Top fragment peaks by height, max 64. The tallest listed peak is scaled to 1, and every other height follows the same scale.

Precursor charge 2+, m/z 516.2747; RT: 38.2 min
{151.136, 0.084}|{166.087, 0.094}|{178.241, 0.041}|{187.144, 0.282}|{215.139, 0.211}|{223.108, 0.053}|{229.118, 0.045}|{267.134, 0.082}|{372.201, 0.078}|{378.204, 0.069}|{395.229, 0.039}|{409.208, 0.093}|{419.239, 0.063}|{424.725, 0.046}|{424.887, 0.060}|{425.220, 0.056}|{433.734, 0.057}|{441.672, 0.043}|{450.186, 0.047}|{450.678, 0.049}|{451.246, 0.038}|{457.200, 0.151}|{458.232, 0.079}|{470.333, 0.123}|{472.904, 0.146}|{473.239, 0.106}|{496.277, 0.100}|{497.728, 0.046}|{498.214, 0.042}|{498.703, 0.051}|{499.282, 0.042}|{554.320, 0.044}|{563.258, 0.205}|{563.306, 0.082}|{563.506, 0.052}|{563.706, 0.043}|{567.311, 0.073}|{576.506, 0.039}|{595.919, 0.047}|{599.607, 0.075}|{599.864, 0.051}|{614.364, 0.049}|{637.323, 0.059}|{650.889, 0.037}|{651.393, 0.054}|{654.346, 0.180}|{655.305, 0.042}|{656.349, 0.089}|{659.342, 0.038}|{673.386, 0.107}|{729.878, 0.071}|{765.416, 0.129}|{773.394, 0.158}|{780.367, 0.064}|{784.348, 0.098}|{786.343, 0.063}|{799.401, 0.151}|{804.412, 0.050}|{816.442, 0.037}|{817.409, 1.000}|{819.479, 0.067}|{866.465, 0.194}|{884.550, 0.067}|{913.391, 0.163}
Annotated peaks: 166.087 is y1 | 267.134 is y2 | 395.229 is y3 | 496.277 is y4 | 567.311 is y5 | 654.346 is y6 | 817.409 is y7 | 409.208 is y7^2+ | 215.139 is b2 | 378.204 is b3 | 637.323 is b6 | 765.416 is b7 | 866.465 is b8 | 433.734 is b8^2+ | 799.401 is y7-H2O | 424.725 is b8-H2O^2+ | 425.220 is b8-NH3^2+ | 187.144 is a2
Interpretation: TIYSATKTF, 0.99
Modified residues: none | Calculated mass: 1030.5335 Da | Explained intensity: 47% | Bond coverage: 7 of 8 | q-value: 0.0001 | From protein: Very-long-chain 3-oxoacyl-CoA reductase (HSD17B12, Q53GQ0) | Protein positions: 200-208 | Measured neutral mass: 1030.535 Da
Apparently also in the isolation window: LMAHAMEEV (2+), giving 655.305 is b6 | 784.348 is b7 | 786.343 is y7 | 913.391 is b8

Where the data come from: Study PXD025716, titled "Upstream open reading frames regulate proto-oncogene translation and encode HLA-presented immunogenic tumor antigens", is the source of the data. Species of origin: Homo sapiens. Was there a digestion step? No, the peptides were measured without protease treatment. The technique used to fragment the peptides was CID.